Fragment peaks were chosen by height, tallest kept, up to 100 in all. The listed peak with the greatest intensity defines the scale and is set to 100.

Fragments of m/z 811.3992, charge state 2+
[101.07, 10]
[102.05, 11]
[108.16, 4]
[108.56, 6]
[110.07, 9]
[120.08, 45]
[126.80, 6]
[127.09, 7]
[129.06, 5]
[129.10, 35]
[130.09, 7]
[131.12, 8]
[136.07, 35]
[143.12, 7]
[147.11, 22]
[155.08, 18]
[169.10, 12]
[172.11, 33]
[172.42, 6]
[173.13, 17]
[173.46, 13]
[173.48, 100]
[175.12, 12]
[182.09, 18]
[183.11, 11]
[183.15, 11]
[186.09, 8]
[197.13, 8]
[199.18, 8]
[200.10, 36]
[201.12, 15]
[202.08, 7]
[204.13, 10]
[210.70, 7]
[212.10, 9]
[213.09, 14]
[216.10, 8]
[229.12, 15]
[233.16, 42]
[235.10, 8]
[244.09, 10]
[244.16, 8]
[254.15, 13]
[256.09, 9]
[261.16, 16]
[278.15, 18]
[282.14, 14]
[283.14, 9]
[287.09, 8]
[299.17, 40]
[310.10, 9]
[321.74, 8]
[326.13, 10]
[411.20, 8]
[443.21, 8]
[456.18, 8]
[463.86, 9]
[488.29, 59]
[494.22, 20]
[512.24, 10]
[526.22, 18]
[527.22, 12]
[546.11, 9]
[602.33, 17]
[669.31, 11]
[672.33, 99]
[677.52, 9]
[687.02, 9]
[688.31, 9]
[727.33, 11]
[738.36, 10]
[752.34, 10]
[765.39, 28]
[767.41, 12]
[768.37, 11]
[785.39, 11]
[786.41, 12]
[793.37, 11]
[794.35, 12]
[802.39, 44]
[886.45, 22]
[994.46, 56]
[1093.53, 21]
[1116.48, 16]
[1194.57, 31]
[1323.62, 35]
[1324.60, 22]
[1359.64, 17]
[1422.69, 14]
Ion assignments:
101.07  a1
102.05  imm E
129.10  y1-H2O
130.09  y1-NH3
136.07  imm Y
147.11  y1
172.11  a2
182.09  b2-H2O
200.10  b2
278.15  y2
282.14  b3-NH3
299.17  b3
488.29  y4
602.33  y5
738.36  y13-H2O++
765.39  y6
802.39  prec-H2O++
994.46  y8
1093.53  y9
1116.48  b10-H2O
1194.57  y10
1323.62  y11
1422.69  y12
ID: QAVETVNDYNPLMK (prob. 0.99)
Mods: none | Molecular formula: C70H112N18O24S | Calculated mass: 1620.7818 Da | Error: +1.3 ppm | Intensity explained: 39% | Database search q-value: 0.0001 | Taxon: Labeo rohita

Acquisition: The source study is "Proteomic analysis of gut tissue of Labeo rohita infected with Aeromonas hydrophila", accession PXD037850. The origin of the sample is Labeo rohita. Sample conditions: material: intestine tissue; treatment: vehicle (PBS injection); time: 48 hours post infection. Proteins were subjected to digestion with trypsin. The mass spectrometer used was Orbitrap Fusion, with HCD as the fragmentation method.